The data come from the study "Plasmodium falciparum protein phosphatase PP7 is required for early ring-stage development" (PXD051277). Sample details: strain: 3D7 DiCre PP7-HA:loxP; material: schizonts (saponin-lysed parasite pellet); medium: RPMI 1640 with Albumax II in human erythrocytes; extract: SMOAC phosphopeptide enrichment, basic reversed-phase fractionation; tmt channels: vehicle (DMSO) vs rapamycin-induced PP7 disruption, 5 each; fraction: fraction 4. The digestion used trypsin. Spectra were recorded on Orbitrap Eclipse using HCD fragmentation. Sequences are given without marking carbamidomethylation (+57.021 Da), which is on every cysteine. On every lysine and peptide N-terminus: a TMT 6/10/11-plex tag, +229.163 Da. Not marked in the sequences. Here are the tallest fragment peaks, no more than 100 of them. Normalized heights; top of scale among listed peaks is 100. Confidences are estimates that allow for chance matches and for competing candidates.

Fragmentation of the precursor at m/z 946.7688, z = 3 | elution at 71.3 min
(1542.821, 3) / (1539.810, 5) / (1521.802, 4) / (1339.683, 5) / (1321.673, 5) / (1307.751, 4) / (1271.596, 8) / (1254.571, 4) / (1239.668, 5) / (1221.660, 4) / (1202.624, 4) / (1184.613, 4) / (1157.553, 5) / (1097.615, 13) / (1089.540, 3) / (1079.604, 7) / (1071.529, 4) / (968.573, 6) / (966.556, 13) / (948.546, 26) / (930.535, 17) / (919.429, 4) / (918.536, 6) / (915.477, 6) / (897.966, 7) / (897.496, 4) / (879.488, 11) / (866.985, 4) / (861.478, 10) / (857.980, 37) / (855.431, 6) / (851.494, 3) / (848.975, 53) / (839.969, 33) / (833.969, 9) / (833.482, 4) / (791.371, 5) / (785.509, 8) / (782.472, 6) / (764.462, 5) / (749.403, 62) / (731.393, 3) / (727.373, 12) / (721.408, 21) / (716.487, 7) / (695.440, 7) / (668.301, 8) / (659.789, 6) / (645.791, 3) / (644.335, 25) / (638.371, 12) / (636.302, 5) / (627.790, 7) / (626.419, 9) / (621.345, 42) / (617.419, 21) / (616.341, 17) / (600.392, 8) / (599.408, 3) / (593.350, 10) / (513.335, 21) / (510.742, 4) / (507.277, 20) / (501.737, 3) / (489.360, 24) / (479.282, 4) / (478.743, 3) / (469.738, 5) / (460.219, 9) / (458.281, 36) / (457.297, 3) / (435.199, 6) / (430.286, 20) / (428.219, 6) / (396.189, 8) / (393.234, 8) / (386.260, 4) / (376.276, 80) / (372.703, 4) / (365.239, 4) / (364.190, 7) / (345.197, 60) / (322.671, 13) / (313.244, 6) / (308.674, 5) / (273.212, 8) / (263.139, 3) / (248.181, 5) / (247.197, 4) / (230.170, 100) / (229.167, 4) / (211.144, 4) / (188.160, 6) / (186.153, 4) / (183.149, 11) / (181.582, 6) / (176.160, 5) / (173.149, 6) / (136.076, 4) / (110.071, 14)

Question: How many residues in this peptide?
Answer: The peptide is 19 residues long.

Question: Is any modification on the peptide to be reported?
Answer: Affirmative: oxidation on M4, phosphorylation on S13 and phosphorylation on S15.

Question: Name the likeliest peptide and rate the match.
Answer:
- YNHM[Oxidation]QTSNNPIES[Phospho]NS[Phospho]VQIK: 98%

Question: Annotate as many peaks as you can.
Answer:
- 376.276: y1
- 489.360: y2
- 617.419: y3
- 716.487: y4
- 393.234: b1
- 507.277: b2
- 644.335: b3
- 322.671: b3(2+)
- 791.371: b4
- 396.189: b4(2+)
- 919.429: b5
- 460.219: b5(2+)
- 510.742: b6(2+)
- 668.301: b9(2+)
- 599.408: y3-H2O
- 600.392: y3-NH3
- 785.509: y5-H3PO4
- 727.373: b4-CH4SO
- 855.431: b5-CH4SO
- 501.737: b6-H2O(2+)
- 1157.553: b8-CH4SO
- 1271.596: b9-CH4SO
- 659.789: b9-NH3(2+)
- 365.239: a1
- 479.282: a2
- 616.341: a3
- 110.071: Imm-H
- 136.076: Imm-Y
- 230.170: intact tag